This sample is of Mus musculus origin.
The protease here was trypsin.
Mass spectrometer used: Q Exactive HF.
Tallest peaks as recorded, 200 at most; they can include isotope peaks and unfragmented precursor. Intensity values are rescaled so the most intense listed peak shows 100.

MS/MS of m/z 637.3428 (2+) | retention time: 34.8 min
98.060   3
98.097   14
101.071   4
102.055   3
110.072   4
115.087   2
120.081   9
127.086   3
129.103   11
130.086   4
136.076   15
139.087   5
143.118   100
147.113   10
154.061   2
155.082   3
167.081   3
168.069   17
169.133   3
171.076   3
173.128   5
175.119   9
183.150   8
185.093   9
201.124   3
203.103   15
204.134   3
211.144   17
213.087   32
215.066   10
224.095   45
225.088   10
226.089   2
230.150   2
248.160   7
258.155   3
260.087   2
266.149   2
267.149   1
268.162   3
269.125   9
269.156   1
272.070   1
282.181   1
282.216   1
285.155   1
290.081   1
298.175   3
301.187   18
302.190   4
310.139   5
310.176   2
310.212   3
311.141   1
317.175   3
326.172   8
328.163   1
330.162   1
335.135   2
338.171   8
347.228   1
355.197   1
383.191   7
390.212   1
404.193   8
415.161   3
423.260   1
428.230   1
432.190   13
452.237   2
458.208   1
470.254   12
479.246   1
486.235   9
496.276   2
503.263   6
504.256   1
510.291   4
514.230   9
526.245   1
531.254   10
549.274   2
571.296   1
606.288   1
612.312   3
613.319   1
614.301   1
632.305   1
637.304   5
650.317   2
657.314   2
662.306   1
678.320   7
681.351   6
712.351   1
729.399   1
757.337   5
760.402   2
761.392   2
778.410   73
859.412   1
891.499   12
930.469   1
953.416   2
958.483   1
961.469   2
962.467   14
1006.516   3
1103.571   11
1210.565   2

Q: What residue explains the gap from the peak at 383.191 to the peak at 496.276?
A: The gap comes to 113.085. The residue that fits is leucine or isoleucine (L/I), residue mass 113.084.

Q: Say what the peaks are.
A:
  129.10 y1-H2O
  130.09 y1-NH3
  136.08 Y immonium
  143.12 a1
  147.11 y1
  230.15 y2-H2O
  248.16 y2
  268.16 b2
  269.13 internal PGN
  326.17 internal PDL
  335.14 internal GNY
  347.23 y3
  355.20 a3
  383.19 b3
  432.19 internal PGNY
  496.28 b4
  510.29 y4
  531.25 internal PGNYV
  632.31 internal PGNYVT
  681.35 y6
  760.40 y7-H2O
  761.39 y7-NH3
  778.41 y7
  891.50 y8
  1006.52 y9
  1103.57 y10

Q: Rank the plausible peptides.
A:
1. (cam)-LPDLPGNYVTK, probability 90%

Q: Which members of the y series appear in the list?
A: y1, y2, y3, y4, y6, y7, y8, y9 and y10.

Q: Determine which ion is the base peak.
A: The identity of the m/z 143.118 peak is a1: the first residue (L), charge 1+, minus CO.

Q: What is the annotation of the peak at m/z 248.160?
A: That's y2 at m/z 248.160, in other words the last 2 residues (TK), charge 1+.